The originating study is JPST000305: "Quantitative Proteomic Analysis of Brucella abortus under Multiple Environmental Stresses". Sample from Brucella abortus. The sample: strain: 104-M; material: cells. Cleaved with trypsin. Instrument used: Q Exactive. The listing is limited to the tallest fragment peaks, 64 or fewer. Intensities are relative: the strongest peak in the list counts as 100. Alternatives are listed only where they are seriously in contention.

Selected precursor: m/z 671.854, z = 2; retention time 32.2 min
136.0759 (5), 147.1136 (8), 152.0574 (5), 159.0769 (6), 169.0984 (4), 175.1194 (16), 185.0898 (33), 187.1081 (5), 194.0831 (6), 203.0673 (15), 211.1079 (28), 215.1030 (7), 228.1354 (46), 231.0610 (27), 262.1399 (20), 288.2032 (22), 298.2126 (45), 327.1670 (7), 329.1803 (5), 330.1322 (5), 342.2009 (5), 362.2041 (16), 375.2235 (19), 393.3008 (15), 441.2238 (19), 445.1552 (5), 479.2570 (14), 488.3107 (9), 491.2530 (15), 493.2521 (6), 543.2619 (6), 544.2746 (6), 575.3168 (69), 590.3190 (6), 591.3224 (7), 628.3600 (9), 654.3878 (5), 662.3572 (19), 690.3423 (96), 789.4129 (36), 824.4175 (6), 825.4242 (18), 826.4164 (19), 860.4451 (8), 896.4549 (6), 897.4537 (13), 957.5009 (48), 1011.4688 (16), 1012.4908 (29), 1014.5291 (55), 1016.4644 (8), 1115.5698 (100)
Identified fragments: {"175.1194": "y1 +R", "288.2032": "y2 +L", "575.3168": "y5 +GTE", "690.3423": "y6 +N(+0.98)", "789.4129": "y7 +V", "860.4451": "y8 +A", "957.5009": "y9 +P", "479.2570": "y9^2+", "1014.5291": "y10 +G", "1115.5698": "y11 +T", "228.1354": "b2 +VQ", "329.1803": "b3 +T", "211.1079": "b2-NH3", "159.0769": "int(TG)", "169.0984": "int(PA)", "187.1081": "int(VN(+0.98)-CO)", "215.1030": "int(VN(+0.98))", "327.1670": "int(TGPA)"}
Candidate sequences: {"VQTGPAVN(+0.98)GTELR": 0.99}
Elemental formula: C56H95N17O21; Calculated mass: 1341.6888 Da; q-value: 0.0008; Protein: DUF2291 domain-containing protein (BruAb2_0370, Q578Y3); Residues: 136-148; Species: Brucella abortus